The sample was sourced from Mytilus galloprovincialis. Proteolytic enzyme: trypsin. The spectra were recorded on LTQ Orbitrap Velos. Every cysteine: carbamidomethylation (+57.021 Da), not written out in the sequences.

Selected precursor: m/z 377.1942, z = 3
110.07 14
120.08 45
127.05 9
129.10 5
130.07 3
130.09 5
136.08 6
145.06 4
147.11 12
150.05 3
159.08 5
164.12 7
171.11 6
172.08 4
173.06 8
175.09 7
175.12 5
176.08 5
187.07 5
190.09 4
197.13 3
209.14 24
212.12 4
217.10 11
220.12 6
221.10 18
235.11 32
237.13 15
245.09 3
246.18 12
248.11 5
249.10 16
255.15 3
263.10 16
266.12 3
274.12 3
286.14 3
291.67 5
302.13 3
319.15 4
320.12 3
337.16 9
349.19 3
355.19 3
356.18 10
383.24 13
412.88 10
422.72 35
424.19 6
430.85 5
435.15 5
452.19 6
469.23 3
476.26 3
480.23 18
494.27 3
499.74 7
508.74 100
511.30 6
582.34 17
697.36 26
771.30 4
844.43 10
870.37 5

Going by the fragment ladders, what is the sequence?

The precursor at m/z 377.1942, charge 3+, has a neutral mass of 1128.561 Da.

From a start of water plus a proton (19.018), the y ions read from the C-terminal end:
y1 147.11: +128.09 = K
y2 246.18: +99.07 = V
y3 383.24: +137.06 = H
y4 511.30: +128.06 = Q
y5 582.34: +71.04 = A
y6 697.36: +115.02 = D
y7 844.43: +147.07 = F
Beyond the last y ion, up to the whole peptide (MH+): 285.14 = a gap consistent with E + R, or V + W

b ladder as read from the N-terminus, with a proton (1.007) as the base:
b2 171.11: +170.10 = a gap consistent with A + V, or G + L/I
b3 286.14: +115.03 = D

Sequence with mass gaps: [gap 170.10]DFDAQHVK.

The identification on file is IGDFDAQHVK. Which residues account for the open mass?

- IG: calculated 170.106, observed 170.10
Total: 1128.556 Da calculated, 1128.561 Da from the precursor.

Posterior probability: 99%
Peak identities:
mz,ion
110.07,imm H
120.08,imm F
129.10,y1-H2O
130.09,y1-NH3
145.06,internal GD-CO
147.11,y1
159.08,internal DA-CO
171.11,b2
173.06,internal GD
187.07,internal DA
209.14,internal HV-CO
235.11,internal DF-CO
237.13,internal HV
246.18,y2
263.10,internal DF
266.12,internal QH
286.14,b3
291.67,y5++
337.16,internal AQH
349.19,y6++
383.24,y3
422.72,y7++
435.15,internal GDFD
452.19,internal DAQH
480.23,y8++
494.27,y4-NH3
499.74,y9-H2O++
508.74,y9++
511.30,y4
582.34,y5
697.36,y6
844.43,y7